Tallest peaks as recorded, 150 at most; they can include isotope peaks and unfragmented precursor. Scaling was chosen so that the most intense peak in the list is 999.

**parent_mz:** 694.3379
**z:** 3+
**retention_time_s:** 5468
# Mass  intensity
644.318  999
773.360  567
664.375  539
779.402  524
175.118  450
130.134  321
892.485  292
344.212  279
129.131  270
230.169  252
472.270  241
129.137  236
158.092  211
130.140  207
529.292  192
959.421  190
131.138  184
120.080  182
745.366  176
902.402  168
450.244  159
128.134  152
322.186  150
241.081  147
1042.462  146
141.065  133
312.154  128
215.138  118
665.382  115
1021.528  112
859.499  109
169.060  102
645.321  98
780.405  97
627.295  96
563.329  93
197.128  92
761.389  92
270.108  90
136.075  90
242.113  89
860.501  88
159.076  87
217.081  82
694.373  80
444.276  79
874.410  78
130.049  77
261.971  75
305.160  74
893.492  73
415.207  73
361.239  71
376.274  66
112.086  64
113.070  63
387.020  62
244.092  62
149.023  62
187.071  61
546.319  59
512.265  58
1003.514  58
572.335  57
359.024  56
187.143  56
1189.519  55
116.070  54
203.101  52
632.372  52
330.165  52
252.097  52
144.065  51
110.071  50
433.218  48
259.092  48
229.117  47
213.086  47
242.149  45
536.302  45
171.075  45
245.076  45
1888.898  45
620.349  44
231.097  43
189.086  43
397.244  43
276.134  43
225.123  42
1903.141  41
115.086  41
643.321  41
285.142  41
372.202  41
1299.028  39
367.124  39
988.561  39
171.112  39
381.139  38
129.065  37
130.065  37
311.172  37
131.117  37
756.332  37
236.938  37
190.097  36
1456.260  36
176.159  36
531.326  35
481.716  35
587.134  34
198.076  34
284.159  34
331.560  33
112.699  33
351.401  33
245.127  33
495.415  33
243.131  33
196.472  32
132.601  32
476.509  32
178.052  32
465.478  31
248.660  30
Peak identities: y1 at 175.118, y2 at 322.186, y3 at 450.244, y4 at 563.329, y5 at 664.375, y6 at 779.402, y7 at 892.485, y8 at 1021.528, b1 at 344.212, b2 at 472.270, b3 at 529.292, b4 at 644.318, b5 at 773.360, b6 at 902.402, b7 at 959.421, b9 at 1189.519, y1-NH3 at 158.092, y2-NH3 at 305.160, y3-NH3 at 433.218, y6-H2O at 761.389, y8-H2O at 1003.514, b3-NH3 at 512.265, b4-NH3 at 627.295, b5-NH3 at 756.332, b8-H2O at 1042.462, a2 at 444.276, a5 at 745.366, a6 at 874.410, internal-GT-H2O at 141.065, internal-GT at 159.076, internal-EG-H2O at 169.060, internal-EG at 187.071, internal-TL-CO at 187.143, internal-DT-CO at 189.086, internal-TL-H2O at 197.128, internal-TE-CO at 203.101, internal-TE-H2O at 213.086, internal-TL at 215.138, internal-DT at 217.081, internal-EI-H2O at 225.123, internal-ID at 229.117, internal-TE at 231.097, internal-EE-H2O at 241.081, internal-LQ at 242.149, internal-EI at 243.131, internal-DE at 245.076, internal-EE at 259.092, internal-QF at 276.134, internal-IDT-H2O at 312.154, internal-IDT at 330.165, Imm-R-NH3 at 112.086, Imm-F at 120.080, cleaved tag at 230.169, reporter ion at 128.134, reporter ion at 129.131, reporter ion at 129.137, reporter ion at 130.134, reporter ion at 130.140, reporter ion at 131.138, b4 isotope at 645.321, y5 isotope at 665.382, y6 isotope at 780.405, y7 isotope at 893.492
Candidates, best first:
1) (tmt)-NQGDEEGTEIDTLQFR (prob. 99%)
Modifications: a TMT 6/10/11-plex tag on the N-terminus
Theoretical neutral mass: 2079.9912 Da
Mass error: +0.3 ppm
Matched intensity: 77%
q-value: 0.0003
From protein: DNA-directed RNA polymerases I and III subunit RPAC1 (POLR1C, O15160)
Protein's organism: Homo sapiens
Order not shown by the fragments: none

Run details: This one is from Homo sapiens. The sample: strain: KKU-100; material: biliary tract cancer cells; extract: whole proteome. Proteolytic enzyme: trypsin. Acquisition instrument: Q Exactive.